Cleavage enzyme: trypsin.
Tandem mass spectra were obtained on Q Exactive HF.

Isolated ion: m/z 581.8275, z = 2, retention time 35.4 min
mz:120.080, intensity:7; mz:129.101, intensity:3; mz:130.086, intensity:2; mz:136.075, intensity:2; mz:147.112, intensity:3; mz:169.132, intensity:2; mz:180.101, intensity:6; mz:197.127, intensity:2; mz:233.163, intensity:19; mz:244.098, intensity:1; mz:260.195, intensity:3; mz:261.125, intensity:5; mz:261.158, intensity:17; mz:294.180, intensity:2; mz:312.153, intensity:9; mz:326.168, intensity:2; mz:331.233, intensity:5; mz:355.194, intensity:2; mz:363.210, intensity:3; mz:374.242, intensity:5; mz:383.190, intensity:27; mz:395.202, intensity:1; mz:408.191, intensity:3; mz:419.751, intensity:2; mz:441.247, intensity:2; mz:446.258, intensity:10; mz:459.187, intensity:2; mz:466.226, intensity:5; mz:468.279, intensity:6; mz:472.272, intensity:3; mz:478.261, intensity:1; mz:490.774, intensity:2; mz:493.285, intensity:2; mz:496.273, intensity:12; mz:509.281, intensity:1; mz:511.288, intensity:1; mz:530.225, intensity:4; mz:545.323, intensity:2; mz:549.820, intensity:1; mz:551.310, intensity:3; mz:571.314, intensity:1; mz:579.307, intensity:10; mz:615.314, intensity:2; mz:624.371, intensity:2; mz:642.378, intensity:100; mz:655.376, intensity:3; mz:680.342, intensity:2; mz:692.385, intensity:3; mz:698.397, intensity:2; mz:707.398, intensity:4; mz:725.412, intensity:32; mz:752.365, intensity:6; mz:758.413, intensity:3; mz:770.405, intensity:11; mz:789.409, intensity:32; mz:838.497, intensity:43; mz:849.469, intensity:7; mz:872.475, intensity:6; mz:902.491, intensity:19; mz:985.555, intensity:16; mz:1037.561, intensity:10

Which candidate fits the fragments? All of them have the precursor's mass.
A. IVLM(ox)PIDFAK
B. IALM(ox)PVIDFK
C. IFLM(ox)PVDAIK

C, peptide IFLM(ox)PVDAIK. A count of matched b and y ions gives 1 for A, 2 for B and 10 for C.

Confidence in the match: secure
What each peak is: 120.08 [imm. F], 129.10 [y1-H2O], 130.09 [y1-NH3], 147.11 [y1], 169.13 [int. PV-CO], 197.13 [int. PV], 233.16 [a2], 260.20 [y2], 261.13 [int. LM(ox)], 261.16 [b2], 312.15 [int. PVD], 331.23 [y3], 374.24 [b3], 383.19 [int. PVDA], 408.19 [int. FLM(ox)], 446.26 [y4], 459.19 [int. M(ox)PVD], 496.27 [int. PVDAI], 545.32 [y5], 624.37 [y6-H2O], 642.38 [y6], 725.41 [y7-CH4SO], 789.41 [y7], 838.50 [y8-CH4SO], 902.49 [y8]